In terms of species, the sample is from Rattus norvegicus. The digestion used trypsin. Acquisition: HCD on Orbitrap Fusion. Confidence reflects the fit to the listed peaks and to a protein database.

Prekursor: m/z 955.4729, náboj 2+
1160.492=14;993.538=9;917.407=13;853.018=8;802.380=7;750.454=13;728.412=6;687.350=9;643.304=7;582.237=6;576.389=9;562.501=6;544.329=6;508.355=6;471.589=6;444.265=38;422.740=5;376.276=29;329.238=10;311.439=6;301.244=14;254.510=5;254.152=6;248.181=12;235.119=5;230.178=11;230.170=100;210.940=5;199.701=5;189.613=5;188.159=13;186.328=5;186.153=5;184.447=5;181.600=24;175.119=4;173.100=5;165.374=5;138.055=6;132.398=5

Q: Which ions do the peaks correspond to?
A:
376.276	y1+ +K(tmt)
576.389	y3+ +SL
750.454	y5+ +SS
993.538	y7+ +QD
329.238	b1+ +(tmt)-V
444.265	b2+ +D
687.350	b4+ +QD
802.380	b5+ +D
917.407	b6+ +D
1160.492	b8+ +QD
301.244	a1+
544.329	a3+
230.170	tag ion

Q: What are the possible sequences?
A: (tmt)-VDQDDDQDSSSLK(tmt) (very strong)

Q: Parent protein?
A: Ring finger protein 214 (Rnf214, D4A3V4), residues 186 to 198 (shared; other genes: 1).

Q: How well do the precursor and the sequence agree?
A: With a calculated m/z of 955.4732, the error comes to -0.3 ppm.

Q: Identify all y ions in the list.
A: y1, y3, y5 and y7.